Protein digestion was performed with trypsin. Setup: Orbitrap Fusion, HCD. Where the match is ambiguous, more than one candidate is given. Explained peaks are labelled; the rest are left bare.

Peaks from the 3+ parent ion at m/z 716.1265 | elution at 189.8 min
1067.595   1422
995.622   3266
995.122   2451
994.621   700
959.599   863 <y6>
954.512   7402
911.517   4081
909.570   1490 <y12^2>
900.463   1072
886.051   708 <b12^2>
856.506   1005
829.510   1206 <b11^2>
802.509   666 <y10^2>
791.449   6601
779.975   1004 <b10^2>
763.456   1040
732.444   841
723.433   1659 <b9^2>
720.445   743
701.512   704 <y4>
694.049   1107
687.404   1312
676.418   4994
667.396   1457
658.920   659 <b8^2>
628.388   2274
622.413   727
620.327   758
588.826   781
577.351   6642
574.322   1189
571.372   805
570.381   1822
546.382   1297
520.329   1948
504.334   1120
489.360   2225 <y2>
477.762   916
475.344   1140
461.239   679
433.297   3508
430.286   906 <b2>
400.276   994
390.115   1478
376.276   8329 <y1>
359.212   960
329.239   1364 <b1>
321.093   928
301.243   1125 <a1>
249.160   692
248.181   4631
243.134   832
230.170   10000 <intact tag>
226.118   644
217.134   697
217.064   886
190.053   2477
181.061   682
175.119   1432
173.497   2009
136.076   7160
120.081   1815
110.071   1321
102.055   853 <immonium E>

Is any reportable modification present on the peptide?
Yep: a TMT 6/10/11-plex tag on the N-terminus, a TMT 6/10/11-plex tag on K7 and a TMT 6/10/11-plex tag on K13.

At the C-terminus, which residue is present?
The residue is lysine (K).

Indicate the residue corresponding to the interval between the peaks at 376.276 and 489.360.
The gap is 113.084, which matches leucine or isoleucine (L/I), residue mass 113.084.

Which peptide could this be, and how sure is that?
[TMT6plex]-VTLSSLK[TMT6plex]EELVLK[TMT6plex] 99%
Further peaks fit a co-eluting peptide: [TMT6plex]-ELVGYYIESSVVGSGK[TMT6plex] [z=3] - y2 433.297, y3 520.329, y4 577.351, b4 628.388, y5 676.418, b5 791.449, b6 954.512, b7 1067.595